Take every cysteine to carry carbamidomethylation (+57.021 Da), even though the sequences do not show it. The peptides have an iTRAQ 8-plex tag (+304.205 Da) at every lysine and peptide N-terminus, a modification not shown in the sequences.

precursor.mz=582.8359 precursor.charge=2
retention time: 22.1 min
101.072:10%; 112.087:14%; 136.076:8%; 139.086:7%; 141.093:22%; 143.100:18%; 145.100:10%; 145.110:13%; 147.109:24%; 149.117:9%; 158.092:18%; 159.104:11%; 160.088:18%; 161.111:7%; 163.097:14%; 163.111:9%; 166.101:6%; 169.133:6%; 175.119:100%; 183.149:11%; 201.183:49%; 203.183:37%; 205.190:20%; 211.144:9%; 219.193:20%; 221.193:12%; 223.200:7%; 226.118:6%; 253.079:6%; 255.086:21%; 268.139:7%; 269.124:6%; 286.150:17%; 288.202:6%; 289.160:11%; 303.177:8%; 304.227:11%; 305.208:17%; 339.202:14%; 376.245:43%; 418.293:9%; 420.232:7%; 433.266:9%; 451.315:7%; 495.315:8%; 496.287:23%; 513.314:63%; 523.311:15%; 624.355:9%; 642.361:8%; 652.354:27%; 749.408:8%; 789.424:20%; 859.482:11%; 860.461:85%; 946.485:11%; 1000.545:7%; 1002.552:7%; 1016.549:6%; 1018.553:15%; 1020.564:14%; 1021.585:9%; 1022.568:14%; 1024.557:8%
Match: AFEPLQR (secure)
Modified residues: only the fixed ones
Calculated mass: 1163.6606 Da
Error: -2.8 ppm
Matched intensity: 38%
Backbone bonds with an ion: 6 of 6
Protein: PBS lyase heat-like repeat (MAE_56800, B0JHU0)
Residues: 99-105
Ions assigned:
- immonium Q, 101.072
- immonium R-NH3, 112.087
- y1-NH3, 158.092
- y1, 175.119
- y2-NH3, 286.150
- y2, 303.177
- internal PLQ, 339.202
- b1, 376.245
- a2, 495.315
- y4-NH3, 496.287
- y4, 513.314
- b2, 523.311
- a3, 624.355
- y5, 642.361
- b3, 652.354
- b4, 749.408
- y6, 789.424

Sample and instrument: Sample organism: Microcystis aeruginosa. Sample details: strain: FACHB-905; material: cells; medium: BG-11 with varied phosphorus; time: 7 days; mixed conditions: phosphorus 5.4 mg/L (2 replicates), 0.054 mg/L (3 replicates), 0 mg/L (3 replicates); fraction: SCX fraction 5. Proteins were proteolysed with trypsin. Fragmentation was carried out by HCD, with Q Exactive HF as the instrument.